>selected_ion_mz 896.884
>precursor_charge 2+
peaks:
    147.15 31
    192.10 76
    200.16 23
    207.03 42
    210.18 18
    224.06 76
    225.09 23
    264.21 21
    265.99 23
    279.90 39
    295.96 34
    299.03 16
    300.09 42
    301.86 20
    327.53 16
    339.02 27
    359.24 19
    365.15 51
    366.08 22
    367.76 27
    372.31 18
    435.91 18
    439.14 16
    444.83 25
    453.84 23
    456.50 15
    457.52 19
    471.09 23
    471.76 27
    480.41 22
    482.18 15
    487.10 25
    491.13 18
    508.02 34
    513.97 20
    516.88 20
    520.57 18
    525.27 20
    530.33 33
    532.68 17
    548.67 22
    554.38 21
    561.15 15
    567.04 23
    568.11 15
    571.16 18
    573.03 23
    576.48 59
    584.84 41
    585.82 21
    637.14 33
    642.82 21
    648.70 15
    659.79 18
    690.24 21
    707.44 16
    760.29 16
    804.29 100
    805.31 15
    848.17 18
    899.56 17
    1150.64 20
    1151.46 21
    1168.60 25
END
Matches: none found
Neutral mass: 1791.753 Da

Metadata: The sample derives from Mus musculus. Recorded on Orbitrap Fusion Lumos. Fragment masses are of low resolution, good to about 0.5 m/z.